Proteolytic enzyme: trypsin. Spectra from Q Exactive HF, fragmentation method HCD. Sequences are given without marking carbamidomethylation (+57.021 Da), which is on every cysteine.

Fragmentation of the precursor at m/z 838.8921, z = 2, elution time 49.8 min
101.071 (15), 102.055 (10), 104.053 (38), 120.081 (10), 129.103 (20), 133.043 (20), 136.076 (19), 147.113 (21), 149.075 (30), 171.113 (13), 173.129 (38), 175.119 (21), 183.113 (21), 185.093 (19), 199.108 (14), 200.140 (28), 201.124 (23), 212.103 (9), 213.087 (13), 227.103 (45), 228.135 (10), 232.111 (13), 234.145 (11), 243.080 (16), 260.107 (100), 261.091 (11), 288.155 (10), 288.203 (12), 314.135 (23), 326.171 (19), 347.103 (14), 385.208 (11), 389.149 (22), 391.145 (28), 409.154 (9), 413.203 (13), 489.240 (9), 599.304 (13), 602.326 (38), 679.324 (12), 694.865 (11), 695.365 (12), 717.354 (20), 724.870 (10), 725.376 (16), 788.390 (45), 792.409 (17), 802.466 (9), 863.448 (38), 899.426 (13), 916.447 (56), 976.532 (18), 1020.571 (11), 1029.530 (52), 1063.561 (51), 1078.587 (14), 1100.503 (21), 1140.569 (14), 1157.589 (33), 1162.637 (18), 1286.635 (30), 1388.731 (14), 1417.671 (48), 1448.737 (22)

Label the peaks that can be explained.
175.119: y1 +R | 489.240: y4 +NAE | 602.326: y5 +L | 717.354: y6 +D | 788.390: y7 +A | 916.447: y8 +Q | 1029.530: y9 +L | 1157.589: y10 +Q | 1286.635: y11 +E | 1417.671: y12 +M | 260.107: b2 +MQ | 391.145: b3 +M | 899.426: y8-17 | 1140.569: y10-17 | 243.080: b2-17 | 232.111: a2 | 200.140: int. LN-28 | 228.135: int. LN | 261.091: int. ME | 389.149: int. QME | 101.071: Q immonium | 102.055: E immonium | 104.053: M immonium

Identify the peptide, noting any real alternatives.
1. MQMEQLQADLNAER | 0.99